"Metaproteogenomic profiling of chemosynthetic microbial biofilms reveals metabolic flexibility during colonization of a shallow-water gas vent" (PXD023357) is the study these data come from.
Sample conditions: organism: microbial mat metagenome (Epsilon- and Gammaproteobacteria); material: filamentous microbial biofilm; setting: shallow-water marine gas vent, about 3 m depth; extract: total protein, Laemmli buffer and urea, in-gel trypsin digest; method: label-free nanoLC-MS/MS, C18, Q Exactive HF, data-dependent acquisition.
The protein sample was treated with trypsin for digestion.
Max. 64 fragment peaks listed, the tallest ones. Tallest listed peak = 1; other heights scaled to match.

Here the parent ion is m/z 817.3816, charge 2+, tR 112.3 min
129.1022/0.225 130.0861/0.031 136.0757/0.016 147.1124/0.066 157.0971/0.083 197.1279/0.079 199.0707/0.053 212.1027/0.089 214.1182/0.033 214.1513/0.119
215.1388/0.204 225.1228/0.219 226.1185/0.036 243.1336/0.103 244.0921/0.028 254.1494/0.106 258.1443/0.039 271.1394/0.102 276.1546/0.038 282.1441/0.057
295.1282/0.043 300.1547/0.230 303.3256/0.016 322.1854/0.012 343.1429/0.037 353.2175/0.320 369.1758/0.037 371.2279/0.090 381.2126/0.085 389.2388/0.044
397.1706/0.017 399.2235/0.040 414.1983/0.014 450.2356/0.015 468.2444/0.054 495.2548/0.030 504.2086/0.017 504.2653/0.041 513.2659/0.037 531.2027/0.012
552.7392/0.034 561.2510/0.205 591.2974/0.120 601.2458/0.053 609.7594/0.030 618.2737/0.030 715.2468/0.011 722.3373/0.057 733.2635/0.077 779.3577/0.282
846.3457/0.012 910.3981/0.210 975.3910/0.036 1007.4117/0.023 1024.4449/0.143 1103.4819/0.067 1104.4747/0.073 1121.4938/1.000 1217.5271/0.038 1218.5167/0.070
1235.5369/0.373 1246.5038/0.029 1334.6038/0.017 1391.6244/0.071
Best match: ELGVNPNMGMSDLEK
Confidence: firm
Modified residues: none; Neutral mass: 1632.749 Da; Order not fixed by the main ion series: E1-L2
Peak annotations: {"129.1022": "y_1-18", "130.0861": "y_1-17", "147.1124": "y_1", "157.0971": "GV internal", "212.1027": "NP internal", "214.1182": "VN internal", "215.1388": "a_2", "225.1228": "b_2-18", "243.1336": "b_2", "258.1443": "y_2-18", "271.1394": "GVN internal", "276.1546": "y_2", "282.1441": "b_3-18", "300.1547": "b_3", "343.1429": "PNM internal", "371.2279": "y_3-18", "381.2126": "b_4-18", "389.2388": "y_3", "399.2235": "b_4", "495.2548": "b_5-18", "504.2086": "y_9-17^2", "504.2653": "y_4", "513.2659": "b_5", "531.2027": "PNMGM internal", "552.7392": "y_10-17^2", "561.2510": "y_10^2", "591.2974": "y_5", "609.7594": "y_11-17^2", "618.2737": "y_11^2", "722.3373": "y_6", "779.3577": "y_7", "910.3981": "y_8", "1007.4117": "y_9-17", "1024.4449": "y_9", "1103.4819": "y_10-18", "1104.4747": "y_10-17", "1121.4938": "y_10", "1217.5271": "y_11-18", "1218.5167": "y_11-17", "1235.5369": "y_11", "1334.6038": "y_12", "1391.6244": "y_13"}